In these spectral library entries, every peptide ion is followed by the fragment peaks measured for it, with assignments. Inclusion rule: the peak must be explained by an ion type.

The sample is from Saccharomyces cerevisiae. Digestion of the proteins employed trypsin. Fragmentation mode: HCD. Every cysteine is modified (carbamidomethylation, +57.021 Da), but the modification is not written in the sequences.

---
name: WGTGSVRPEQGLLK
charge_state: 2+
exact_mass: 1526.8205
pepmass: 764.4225
data:
  1268.647: 254  # b12+
  1155.562: 142  # b11+
  970.482: 186  # b9+
  784.461: 186  # y7+
  744.386: 189  # b7+
  430.306: 163  # y4+
  260.199: 910  # y2+
  244.110: 221  # b2+
  242.188: 144  # y2-H2O+
  159.093: 717  # immonium W
  147.114: 999  # y1+
  130.087: 461  # y1-NH3+
  129.103: 608  # y1-H2O+
ID confidence: 99%

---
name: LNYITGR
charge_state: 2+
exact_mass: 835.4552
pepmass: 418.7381
data:
  723.383: 165  # y6+
  706.358: 48  # y6-NH3+
  609.340: 320  # y5+
  446.276: 200  # y4+
  391.201: 30  # b3+
  333.191: 287  # y3+
  316.164: 56  # y3-NH3+
  232.142: 57  # y2+
  228.136: 217  # b2+
  215.116: 34  # y2-NH3+
  211.110: 113  # b2-NH3+
  200.141: 97  # a2+
  175.120: 104  # y1+
  158.094: 49  # y1-NH3+
  136.077: 134  # immonium Y
  86.097: 999  # immonium L/I
ID confidence: 99%

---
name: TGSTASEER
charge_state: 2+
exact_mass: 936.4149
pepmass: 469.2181
data:
  836.384: 367  # y8+
  779.362: 677  # y7+
  692.329: 608  # y6+
  591.279: 999  # y5+
  520.242: 685  # y4+
  337.662: 216  # y6-H2O++
  304.164: 302  # y2+
  246.110: 171  # b3+
  228.100: 237  # b3-H2O+
  175.120: 620  # y1+
  159.078: 848  # b2+
  131.082: 426  # a2+
ID confidence: 99%

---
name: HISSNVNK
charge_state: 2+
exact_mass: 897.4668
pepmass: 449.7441
data:
  761.422: 107  # y7+
  648.336: 216  # y6+
  638.332: 105  # b6+
  539.263: 198  # b5+
  441.229: 158  # prec-NH3++
  261.158: 173  # y2+
  251.152: 333  # b2+
  223.157: 507  # a2+
  147.114: 678  # y1+
  130.087: 361  # y1-NH3+
  129.103: 782  # y1-H2O+
  110.072: 999  # immonium H
  87.056: 166  # immonium N
  86.097: 344  # immonium L/I
  84.081: 610  # immonium K-NH3
ID confidence: 99%

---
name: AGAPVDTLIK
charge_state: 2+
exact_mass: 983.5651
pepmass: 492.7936
data:
  785.483: 408  # y7+
  688.429: 208  # y6+
  589.361: 217  # y5+
  526.292: 137  # int. PVDTL
  474.333: 71  # y4+
  413.207: 74  # int. PVDT
  393.246: 891  # y7++
  312.158: 139  # int. PVD
  215.141: 98  # int. TL
  200.105: 85  # b3+
  197.130: 80  # int. PV
  169.135: 153  # int. PV-CO
  147.114: 227  # y1+
  130.087: 111  # y1-NH3+
  129.103: 173  # y1-H2O+
  129.067: 284  # b2+
  101.072: 84  # a2+
  86.097: 999  # immonium L/I
  84.081: 139  # immonium K-NH3
ID confidence: 99%